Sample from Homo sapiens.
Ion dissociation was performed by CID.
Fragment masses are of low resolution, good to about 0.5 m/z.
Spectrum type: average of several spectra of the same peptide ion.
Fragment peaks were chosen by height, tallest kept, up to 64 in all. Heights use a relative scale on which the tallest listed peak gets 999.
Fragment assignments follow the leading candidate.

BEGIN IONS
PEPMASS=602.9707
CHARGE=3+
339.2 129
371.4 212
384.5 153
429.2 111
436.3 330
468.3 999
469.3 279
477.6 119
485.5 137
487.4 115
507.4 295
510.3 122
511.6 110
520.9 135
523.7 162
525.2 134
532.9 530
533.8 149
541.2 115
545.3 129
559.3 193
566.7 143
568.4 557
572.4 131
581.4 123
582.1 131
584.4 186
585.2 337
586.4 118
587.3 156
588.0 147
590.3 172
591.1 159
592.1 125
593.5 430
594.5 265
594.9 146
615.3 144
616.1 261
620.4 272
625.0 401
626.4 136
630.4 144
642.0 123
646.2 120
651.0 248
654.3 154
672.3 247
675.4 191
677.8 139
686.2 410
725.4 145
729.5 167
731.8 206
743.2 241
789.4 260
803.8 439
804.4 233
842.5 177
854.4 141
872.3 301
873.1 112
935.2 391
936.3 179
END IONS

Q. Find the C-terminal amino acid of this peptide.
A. Lysine, i.e. K.

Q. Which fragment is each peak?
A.
- y3+ +EC(cam)K, 436.3
- y5+ +IA, 620.4
- y8+ +PAM(ox), 935.2
- y8++, 468.3
- y9++ +E, 532.9
- y10++ +A, 568.4
- y11++ +I, 625.0
- y12++ +T, 675.4
- y13++ +L, 731.8
- y15++ +GS, 803.8
- b6+, 559.3
- b7+ +I, 672.3
- b9+ +AE, 872.3
- b10++ +P, 485.5
- b11++ +A, 520.9
- b13++ +M(ox)I, 651.0
- b14++ +A, 686.2
- b7-H2O+, 654.3
- b12-H2O++, 585.2
- y8+ iso1, 936.3

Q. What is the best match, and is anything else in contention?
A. SLGSLTIAEPAM(ox)IAEC(cam)K
Estimated probability: 99%

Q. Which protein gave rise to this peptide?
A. Platelet-derived growth factor subunit B (PDGFB, P01127), residues 82 to 98.

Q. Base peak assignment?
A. The ion y8++ gives the peak at m/z 468.3; it corresponds to the last 8 residues (PAMIAECK), charge 2+.